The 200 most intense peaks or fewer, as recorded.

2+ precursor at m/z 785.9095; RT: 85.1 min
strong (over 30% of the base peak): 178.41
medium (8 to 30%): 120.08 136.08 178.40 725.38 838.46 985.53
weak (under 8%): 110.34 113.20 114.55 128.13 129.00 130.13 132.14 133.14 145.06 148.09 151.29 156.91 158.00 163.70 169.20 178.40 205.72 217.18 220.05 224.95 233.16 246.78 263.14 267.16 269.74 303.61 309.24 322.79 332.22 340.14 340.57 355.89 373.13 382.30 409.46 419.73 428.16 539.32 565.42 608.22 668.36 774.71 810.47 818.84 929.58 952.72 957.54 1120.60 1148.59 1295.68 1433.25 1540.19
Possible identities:
#1 [TMTpro]-SFEGLFYFLGS - almost certain
Modified residues: a TMTpro tag on the N-terminus; Theoretical neutral mass: 1569.8040 Da; Share of listed intensity explained: 35%; Backbone bonds with an ion: 6 of 10; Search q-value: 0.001; Source protein: Clathrin heavy chain 1 (CLTC, Q00610); Organism: Homo sapiens; Precursor neutral mass: 1569.804 Da; Peptide ends: one end was not made by the enzyme
Identified fragments: 120.08 imm(F) | 128.13 reporter | 130.13 reporter | 132.14 reporter | 133.14 reporter | 136.08 imm(Y) | 145.06 y2-H2O | 539.32 b2 | 668.36 b3 | 725.38 b4 | 810.47 a5 | 838.46 b5 | 957.54 a6 | 985.53 b6 | 1120.60 a7 | 1148.59 b7

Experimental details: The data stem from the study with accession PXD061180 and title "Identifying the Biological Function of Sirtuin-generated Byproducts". Organism(s): Homo sapiens. Sample details: strain: HCT116; material: cell lysate; extract: soluble fraction after 48-58 °C heat gradient; multiplexed treatments: water control, O-acetyl-ADP-ribose, ADP-ribose, nicotinamide, NAD, AMP (1 mM each). The digesting enzyme was trypsin. Precursors were fragmented using HCD; instrument: Orbitrap Fusion Lumos.